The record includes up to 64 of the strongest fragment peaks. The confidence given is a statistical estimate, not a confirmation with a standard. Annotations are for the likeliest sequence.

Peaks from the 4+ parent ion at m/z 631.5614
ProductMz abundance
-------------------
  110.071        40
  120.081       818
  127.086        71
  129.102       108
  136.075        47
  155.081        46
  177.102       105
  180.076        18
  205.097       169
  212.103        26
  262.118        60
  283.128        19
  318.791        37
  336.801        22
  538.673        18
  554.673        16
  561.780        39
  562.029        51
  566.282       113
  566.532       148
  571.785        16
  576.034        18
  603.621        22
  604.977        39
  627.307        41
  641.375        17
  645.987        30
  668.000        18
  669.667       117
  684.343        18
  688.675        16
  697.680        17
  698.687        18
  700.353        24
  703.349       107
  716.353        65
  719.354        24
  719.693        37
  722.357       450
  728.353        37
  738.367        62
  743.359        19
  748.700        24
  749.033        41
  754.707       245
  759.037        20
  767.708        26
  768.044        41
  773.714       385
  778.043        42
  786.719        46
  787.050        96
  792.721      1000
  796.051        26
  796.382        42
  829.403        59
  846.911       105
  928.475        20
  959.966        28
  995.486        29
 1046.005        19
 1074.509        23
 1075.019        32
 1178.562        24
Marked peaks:
120.081 → F immonium
127.086 → int(GP-CO)
136.075 → Y immonium
155.081 → int(GP)
177.102 → a2
205.097 → b2
212.103 → int(GGP)
262.118 → b3
283.128 → y2
566.282 → y21++++
566.532 → y21++++ iso1
627.307 → y5
645.987 → y17+++
669.667 → y18+++
703.349 → y19+++
722.357 → y20+++
728.353 → y6
754.707 → y21+++
773.714 → y22+++
792.721 → y23+++
829.403 → y7
846.911 → y15++
959.966 → y17-NH3++
995.486 → y18-NH3++
1046.005 → y19-NH3++
1074.509 → y9-NH3
1178.562 → y10
Shortlist: {"FGGPGTASRPSSSRSYVTTSTRTY": "very strong"}
PTMs: none | Precursor error: +0.6 ppm | Source protein: Vimentin (VIM, P08670) | Residues: 15-38 | Organism: Homo sapiens | Residues the ladder does not order: S8-R9, P10-R14, S15-V17, S20-R22, T23-Y24

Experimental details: The sample under study is from Homo sapiens. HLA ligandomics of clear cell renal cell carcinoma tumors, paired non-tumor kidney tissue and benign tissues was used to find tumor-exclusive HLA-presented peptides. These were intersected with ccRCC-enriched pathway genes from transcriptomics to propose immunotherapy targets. Protease: none. The mass spectrometer used was LTQ Orbitrap, with HCD as the fragmentation method.